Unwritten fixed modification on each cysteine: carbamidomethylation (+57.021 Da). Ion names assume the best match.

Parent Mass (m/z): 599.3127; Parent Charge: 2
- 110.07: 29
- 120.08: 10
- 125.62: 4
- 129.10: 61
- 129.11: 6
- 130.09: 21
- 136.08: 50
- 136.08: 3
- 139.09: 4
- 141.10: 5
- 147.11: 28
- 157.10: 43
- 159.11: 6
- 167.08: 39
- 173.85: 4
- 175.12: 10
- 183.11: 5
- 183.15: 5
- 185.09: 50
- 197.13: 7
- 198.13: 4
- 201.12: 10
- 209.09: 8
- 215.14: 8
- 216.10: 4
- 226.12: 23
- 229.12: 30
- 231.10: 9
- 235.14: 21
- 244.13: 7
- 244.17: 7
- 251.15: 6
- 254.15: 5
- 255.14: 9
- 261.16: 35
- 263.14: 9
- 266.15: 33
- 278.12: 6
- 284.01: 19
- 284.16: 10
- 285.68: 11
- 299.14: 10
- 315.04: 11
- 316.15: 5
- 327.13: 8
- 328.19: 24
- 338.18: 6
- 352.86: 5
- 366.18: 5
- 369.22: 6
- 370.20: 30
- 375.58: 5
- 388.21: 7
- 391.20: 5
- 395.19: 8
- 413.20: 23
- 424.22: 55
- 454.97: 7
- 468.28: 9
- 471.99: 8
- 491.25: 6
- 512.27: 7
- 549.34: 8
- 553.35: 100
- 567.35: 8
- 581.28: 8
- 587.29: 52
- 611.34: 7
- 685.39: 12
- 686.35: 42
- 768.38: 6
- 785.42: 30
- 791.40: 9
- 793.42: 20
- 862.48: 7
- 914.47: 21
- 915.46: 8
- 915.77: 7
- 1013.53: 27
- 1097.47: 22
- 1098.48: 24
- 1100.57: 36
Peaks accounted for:
147.11  y1+
261.16  y2+
424.22  y3+
587.29  y4+
686.35  y5+
785.42  y6+
914.47  y7+
1013.53  y8+
1100.57  y9+
185.09  b2+
284.16  b3+
413.20  b4+
512.27  b5+
611.34  b6+
129.10  y1-H2O+
130.09  y1-NH3+
244.13  y2-NH3+
167.08  b2-H2O+
266.15  b3-H2O+
395.19  b4-H2O+
157.10  a2+
201.12  VE-CO internal
229.12  VE internal
235.14  VY-CO internal
263.14  VY internal
278.12  YN internal
299.14  YY-CO internal
316.15  SVE internal
327.13  YY internal
328.19  VEV internal
491.25  EVVY internal
136.08  immonium Y
First choice: PSVEVVYYNK (confidence 0.99)
Error: +2.6 ppm | Matched intensity: 60% | Source protein: Sideroflexin-3 (SFXN3, Q9BWM7) | Position in protein: 310-319 | Measured neutral mass: 1196.611 Da | Residues whose order the peaks leave open: none

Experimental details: Species sampled: Homo sapiens. Spectra were acquired by HCD fragmentation.